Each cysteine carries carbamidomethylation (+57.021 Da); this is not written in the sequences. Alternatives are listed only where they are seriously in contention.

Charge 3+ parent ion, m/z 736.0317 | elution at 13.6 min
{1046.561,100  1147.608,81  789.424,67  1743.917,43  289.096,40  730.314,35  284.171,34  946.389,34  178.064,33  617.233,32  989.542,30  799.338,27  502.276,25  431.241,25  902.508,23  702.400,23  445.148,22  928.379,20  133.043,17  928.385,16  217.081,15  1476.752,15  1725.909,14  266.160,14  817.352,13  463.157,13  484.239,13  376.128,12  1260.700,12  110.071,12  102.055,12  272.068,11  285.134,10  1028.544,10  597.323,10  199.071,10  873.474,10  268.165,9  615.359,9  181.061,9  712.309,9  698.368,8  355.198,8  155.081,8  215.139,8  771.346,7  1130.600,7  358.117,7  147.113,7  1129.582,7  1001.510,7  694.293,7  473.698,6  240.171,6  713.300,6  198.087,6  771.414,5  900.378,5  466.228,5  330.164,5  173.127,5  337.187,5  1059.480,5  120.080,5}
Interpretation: CQSSPGISELTGSLSSLAFHK [high, 99%]
PTMs: only the fixed ones
Molecular formula: C94H152N26O33S
Monoisotopic mass: 2205.0736 Da
Precursor error: -0.1 ppm
Intensity explained: 87%
Cleavages seen: 18 of 20
Residues whose order the peaks leave open: C1-Q2, P5-G6
What each peak is:
{1046.561,100[y10]  1147.608,81[y11]  789.424,67[y7]  1743.917,43[y17]  289.096,40[b2]  730.314,35[b7]  284.171,34[y2]  946.389,34[b9]  178.064,33[unassigned]  617.233,32[b6]  989.542,30[y9]  799.338,27[b8-H2O]  502.276,25[y4]  431.241,25[y3]  902.508,23[y8]  702.400,23[y6]  445.148,22[b4-H2O]  928.379,20[unassigned]  133.043,17[a1]  928.385,16[b9-H2O]  217.081,15[int. SE]  1476.752,15[y14]  1725.909,14[y17-H2O]  266.160,14[y2-H2O]  817.352,13[b8]  463.157,13[b4]  484.239,13[int. PGISE]  376.128,12[b3]  1260.700,12[y12]  110.071,12[imm(H)]  102.055,12[imm(E)]  272.068,11[b2-NH3]  285.134,10[int. FH]  1028.544,10[y10-H2O]  597.323,10[int. PGISEL]  199.071,10[int. SE-H2O]  873.474,10[unassigned]  268.165,9[int. PGI]  615.359,9[y5]  181.061,9[unassigned]  712.309,9[b7-H2O]  698.368,8[unassigned]  355.198,8[int. SPGI]  155.081,8[int. PG]  215.139,8[int. LT]  771.346,7[unassigned]  1130.600,7[unassigned]  358.117,7[b3-H2O]  147.113,7[y1]  1129.582,7[y11-H2O]  1001.510,7[unassigned]  694.293,7[unassigned]  473.698,6[unassigned]  240.171,6[unassigned]  713.300,6[b7-NH3]  198.087,6[unassigned]  771.414,5[y7-H2O]  900.378,5[unassigned]  466.228,5[unassigned]  330.164,5[int. ISE]  173.127,5[unassigned]  337.187,5[unassigned]  1059.480,5[b10]  120.080,5[imm(F)]}

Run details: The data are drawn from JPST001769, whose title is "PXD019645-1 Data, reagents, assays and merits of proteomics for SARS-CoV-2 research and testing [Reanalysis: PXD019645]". The protease used was trypsin. MS used: Orbitrap Fusion Lumos.